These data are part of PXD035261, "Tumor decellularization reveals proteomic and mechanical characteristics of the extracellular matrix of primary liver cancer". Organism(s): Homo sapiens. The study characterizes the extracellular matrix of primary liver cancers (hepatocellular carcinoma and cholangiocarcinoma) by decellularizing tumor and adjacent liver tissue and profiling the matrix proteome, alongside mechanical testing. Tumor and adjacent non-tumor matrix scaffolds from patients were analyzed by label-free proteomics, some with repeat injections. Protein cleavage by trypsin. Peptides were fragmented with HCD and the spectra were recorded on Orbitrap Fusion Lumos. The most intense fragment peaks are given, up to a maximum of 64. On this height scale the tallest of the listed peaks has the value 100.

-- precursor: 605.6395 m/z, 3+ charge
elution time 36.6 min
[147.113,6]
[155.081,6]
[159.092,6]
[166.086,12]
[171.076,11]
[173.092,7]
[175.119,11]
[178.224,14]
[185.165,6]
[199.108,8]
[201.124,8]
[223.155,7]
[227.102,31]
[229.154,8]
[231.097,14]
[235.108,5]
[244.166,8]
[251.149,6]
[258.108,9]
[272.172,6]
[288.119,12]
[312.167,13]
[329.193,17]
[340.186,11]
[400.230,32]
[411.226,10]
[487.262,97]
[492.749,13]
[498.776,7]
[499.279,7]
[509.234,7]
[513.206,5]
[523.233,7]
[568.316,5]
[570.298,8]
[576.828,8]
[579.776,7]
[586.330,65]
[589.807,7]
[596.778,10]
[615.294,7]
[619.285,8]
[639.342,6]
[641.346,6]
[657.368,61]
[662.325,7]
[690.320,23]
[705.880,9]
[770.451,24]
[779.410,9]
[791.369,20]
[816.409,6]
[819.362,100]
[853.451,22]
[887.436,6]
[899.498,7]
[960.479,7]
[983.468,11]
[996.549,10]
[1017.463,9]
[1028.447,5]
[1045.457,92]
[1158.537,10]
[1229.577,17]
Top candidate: REEFGAEPELAVSAPGR, probability 99%
Molecular formula: C78H123N23O27
Calculated monoisotopic mass: 1813.8959 Da
Precursor error: +0.4 ppm
Explained intensity: 73%
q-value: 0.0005
Species: Homo sapiens
Order not fixed by the main ion series: R1-G5, P15-G16
Fragment ions:
ion	m/z
internal-PG	155.08
y1+	175.12
internal-EP-CO	199.11
internal-EP	227.10
internal-GAE	258.11
y3-NH3+	312.17
y3+	329.19
internal-PEL	340.19
y4+	400.23
internal-PELA	411.23
y5+	487.26
y10++	498.78
y10++ iso1	499.28
b9++	523.23
y6-H2O+	568.32
b10++	579.78
y6+	586.33
y12-H2O++	589.81
b11++	615.29
b5+	619.29
y7+	657.37
a6+	662.33
b6+	690.32
y8+	770.45
a7+	791.37
b7+	819.36
y9+	899.50
y10+	996.55
a9+	1017.46
b9+	1045.46
b10+	1158.54
b11+	1229.58